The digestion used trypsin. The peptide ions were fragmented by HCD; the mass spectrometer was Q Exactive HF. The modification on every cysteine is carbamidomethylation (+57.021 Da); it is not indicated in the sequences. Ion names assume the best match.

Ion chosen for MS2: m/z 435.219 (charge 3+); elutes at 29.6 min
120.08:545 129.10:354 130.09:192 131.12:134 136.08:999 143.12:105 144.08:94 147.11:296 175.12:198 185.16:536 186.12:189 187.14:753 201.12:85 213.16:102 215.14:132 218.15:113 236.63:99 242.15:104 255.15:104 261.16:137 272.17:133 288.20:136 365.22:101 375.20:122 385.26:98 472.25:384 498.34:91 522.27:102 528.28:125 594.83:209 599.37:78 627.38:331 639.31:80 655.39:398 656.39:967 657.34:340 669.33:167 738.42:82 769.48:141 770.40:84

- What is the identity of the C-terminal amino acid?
  Lysine, K.

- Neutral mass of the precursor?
  Subtract 1.00728 from the m/z and multiply the result by 3: 1302.635 Da.

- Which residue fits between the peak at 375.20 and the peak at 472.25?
  Subtraction gives 97.05, which matches the residue mass of proline (P) (97.05).

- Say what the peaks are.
  147.11 (y1) | 261.16 (y3) | 375.20 (y4) | 472.25 (y5) | 236.63 (y5++) | 522.27 (b5) | 669.33 (b6) | 130.09 (y1-NH3) | 186.12 (y2-H2O) | 129.10 (a2) | 120.08 (imm F) | 136.08 (imm Y)

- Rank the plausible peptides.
  VGHLDFYPNGGK (99%)

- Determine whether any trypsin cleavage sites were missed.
  Missed sites: 0.